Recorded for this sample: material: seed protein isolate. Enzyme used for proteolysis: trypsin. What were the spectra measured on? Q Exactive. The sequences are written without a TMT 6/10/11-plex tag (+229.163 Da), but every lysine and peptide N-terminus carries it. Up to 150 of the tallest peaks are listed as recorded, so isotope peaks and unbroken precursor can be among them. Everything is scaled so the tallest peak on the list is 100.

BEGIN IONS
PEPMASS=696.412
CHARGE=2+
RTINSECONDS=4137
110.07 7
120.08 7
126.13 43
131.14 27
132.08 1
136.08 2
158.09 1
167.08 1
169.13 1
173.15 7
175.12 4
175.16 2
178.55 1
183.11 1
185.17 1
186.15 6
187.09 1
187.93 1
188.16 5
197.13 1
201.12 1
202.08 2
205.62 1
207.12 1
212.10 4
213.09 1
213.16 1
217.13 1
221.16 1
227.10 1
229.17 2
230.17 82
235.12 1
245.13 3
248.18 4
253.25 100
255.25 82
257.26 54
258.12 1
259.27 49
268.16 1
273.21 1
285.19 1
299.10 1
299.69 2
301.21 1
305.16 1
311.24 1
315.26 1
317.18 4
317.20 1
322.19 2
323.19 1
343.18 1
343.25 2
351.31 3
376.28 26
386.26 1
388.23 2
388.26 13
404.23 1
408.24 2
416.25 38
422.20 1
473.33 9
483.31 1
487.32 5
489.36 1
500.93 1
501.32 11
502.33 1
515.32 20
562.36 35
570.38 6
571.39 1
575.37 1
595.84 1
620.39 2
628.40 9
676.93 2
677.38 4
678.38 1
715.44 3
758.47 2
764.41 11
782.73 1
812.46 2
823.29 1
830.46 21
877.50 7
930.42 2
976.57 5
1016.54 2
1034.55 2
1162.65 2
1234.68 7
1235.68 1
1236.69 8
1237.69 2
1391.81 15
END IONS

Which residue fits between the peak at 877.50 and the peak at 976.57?
Delta = 99.07; match: valine (V) (residue mass 99.07).

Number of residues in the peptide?
The peptide is 7 residues long.

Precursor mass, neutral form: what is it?
(m/z − 1.00728) × 2 = 1390.809 Da.

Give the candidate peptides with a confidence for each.
WVLSDWK
P(correct): 0.99
Alternatives: none

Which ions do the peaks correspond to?
y1 376.28 | y2 562.36 | y3 677.38 | y4 764.41 | y5 877.50 | y6 976.57 | b1 416.25 | b2 515.32 | b3 628.40 | b4 715.44 | b5 830.46 | b6 1016.54 | a1 388.26 | a2 487.32 | precursor 1391.81 | whole tag 230.17 | reporter 126.13 | reporter 131.14

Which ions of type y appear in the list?
y1, y2, y3, y4, y5 and y6.